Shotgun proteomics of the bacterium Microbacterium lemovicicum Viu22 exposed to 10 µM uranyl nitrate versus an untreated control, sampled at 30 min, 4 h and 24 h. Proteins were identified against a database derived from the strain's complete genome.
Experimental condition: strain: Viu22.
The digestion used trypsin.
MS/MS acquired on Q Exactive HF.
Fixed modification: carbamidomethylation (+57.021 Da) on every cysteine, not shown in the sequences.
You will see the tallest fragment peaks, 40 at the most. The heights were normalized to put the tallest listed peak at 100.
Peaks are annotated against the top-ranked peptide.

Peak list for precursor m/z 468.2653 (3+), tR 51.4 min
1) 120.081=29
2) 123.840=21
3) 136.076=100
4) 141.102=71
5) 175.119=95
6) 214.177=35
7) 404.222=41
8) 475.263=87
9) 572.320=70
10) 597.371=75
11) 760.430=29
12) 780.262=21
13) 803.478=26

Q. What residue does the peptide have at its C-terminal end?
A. Arginine, symbol R.

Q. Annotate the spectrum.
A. imm. Y 136.076 | y1 175.119 | y4 404.222 | y5 475.263 | y6 572.320 | b5 597.371 | b6 760.430

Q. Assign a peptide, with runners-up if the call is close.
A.
#1 LVRLDYAPAGATR, probability 99%

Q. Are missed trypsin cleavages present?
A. The missed-cleavage count is 1, with no cut after R3.

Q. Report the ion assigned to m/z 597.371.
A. Assignment for m/z 597.371: b5, i.e. the first 5 residues (LVRLD), charge 1+.